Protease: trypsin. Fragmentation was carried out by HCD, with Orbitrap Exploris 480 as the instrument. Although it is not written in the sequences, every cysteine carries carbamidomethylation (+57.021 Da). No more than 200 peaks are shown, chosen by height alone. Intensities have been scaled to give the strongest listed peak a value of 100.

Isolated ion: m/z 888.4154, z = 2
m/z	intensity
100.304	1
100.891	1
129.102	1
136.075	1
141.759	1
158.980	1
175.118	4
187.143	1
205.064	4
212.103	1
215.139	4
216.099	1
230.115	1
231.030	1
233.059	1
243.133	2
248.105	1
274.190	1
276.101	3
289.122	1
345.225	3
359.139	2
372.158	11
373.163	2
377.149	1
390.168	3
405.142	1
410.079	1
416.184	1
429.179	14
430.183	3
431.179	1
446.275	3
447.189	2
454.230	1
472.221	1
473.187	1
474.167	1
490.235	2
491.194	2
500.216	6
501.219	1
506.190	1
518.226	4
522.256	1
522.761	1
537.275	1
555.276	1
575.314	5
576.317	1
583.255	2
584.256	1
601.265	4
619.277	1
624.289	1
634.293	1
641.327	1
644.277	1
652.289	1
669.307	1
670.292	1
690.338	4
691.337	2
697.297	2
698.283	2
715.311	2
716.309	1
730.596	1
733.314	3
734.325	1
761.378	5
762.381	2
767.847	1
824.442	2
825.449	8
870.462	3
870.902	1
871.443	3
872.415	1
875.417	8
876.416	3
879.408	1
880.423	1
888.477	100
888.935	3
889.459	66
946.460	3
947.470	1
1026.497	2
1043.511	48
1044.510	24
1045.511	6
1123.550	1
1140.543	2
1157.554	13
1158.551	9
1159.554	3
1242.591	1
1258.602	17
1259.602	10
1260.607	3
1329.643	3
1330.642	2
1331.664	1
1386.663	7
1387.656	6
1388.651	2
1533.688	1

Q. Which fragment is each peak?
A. [(175.118, "y1"), (205.064, "int(M[+15.9949]G)"), (212.103, "int(NP)"), (215.139, "a2"), (216.099, "int(TN)"), (230.115, "int(GAT)"), (243.133, "b2"), (276.101, "int(M[+15.9949]GA)"), (372.158, "b3-H2O"), (373.163, "b3-H2O+i"), (377.149, "int(M[+15.9949]GAT)"), (390.168, "b3"), (429.179, "b4-H2O"), (430.183, "b4-H2O+i"), (446.275, "y4"), (447.189, "b4"), (454.230, "b5-CH4SO"), (490.235, "a5"), (500.216, "b5-H2O"), (501.219, "b5-H2O+i"), (518.226, "b5"), (522.256, "y10²⁺"), (522.761, "y10²⁺+i"), (555.276, "b6-CH4SO"), (575.314, "y5"), (576.317, "y5+i"), (601.265, "b6-H2O"), (619.277, "b6"), (690.338, "y6"), (691.337, "y6+i"), (715.311, "b7-H2O"), (716.309, "b7-H2O+i"), (733.314, "b7"), (761.378, "y7"), (762.381, "y7+i"), (875.417, "y8"), (876.416, "y8+i"), (879.408, "precursor-H2O²⁺"), (946.460, "y9"), (947.470, "y9+i"), (1026.497, "y10-NH3"), (1043.511, "y10"), (1044.510, "y10+i"), (1045.511, "y10+2i"), (1140.543, "y11-NH3"), (1157.554, "y11"), (1158.551, "y11+i"), (1159.554, "y11+2i"), (1258.602, "y12"), (1259.602, "y12+i"), (1260.607, "y12+2i"), (1329.643, "y13"), (1330.642, "y13+i"), (1386.663, "y14"), (1387.656, "y14+i"), (1388.651, "y14+2i"), (1533.688, "y15")]

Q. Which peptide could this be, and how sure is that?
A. EIM[+15.9949]GATNPANADEGTIR
Reliability: confident, 99%

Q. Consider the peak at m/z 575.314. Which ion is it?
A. The annotation at m/z 575.314 is y5, which stands for the last 5 residues (EGTIR), charge 1+.

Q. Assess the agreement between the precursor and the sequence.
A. Referenced to the computed m/z of 888.4151, the error is +0.4 ppm.

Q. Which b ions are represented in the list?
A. b2, b3, b4, b5, b6 and b7.

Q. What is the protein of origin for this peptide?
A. Nucleoside diphosphate kinase (ndk, Q1MIY5, Rhizobium johnstonii), residues 88 to 104 (shared; other genes: 1).